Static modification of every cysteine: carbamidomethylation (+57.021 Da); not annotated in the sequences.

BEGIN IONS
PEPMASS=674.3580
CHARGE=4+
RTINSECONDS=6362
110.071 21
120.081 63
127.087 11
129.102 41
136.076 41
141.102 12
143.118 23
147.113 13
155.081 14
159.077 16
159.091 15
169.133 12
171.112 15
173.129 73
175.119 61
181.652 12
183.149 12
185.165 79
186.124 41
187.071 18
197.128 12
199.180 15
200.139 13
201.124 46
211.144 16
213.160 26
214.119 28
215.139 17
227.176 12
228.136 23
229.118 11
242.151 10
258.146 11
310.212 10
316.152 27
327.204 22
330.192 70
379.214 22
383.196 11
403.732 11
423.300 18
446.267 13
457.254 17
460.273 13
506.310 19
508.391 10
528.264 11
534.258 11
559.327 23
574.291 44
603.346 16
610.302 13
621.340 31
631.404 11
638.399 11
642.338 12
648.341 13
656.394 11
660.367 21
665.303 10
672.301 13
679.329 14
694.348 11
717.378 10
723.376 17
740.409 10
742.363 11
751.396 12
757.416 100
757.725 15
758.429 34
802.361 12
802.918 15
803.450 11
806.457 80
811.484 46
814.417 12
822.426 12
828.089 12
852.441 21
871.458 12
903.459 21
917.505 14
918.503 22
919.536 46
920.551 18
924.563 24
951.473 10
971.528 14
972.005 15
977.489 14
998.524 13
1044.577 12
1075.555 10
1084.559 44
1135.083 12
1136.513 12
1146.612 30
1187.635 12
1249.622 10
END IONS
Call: VLNVTPEHTVAEQDELLGKDLFAR - very likely
Modifications: none | Matched intensity: 28% | Bonds covered: 11 of 23 | From protein: Adenosine 5'-phosphosulfate reductase (cysH, P9WIK3) | Protein positions: 112-135 | Taxon: Mycobacterium tuberculosis | Neutral mass: 2693.403 Da
Interpreted peaks: 806.457 is y7, 185.165 is a2, 120.081 is imm F, 175.119 is y1, 919.536 is y8, 1084.559 is y19^2, 621.340 is y5, 213.160 is b2, 327.204 is b3, 852.441 is y15^2, 110.071 is imm H, 506.310 is y4, 723.376 is y19^3, 802.918 is y14^2, 460.273 is y8^2, 1135.083 is y20^2, 828.089 is y22^3, 403.732 is y7^2, 1075.555 is y19-H2O^2

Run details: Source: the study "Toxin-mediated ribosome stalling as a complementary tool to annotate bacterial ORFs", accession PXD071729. organism=Mycobacterium tuberculosis H37Rv. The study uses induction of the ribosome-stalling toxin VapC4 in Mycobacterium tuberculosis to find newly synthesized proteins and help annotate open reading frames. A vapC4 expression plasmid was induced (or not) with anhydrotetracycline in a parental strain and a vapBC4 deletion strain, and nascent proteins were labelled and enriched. Digestion enzyme: trypsin. The instrument in this experiment was Orbitrap Eclipse.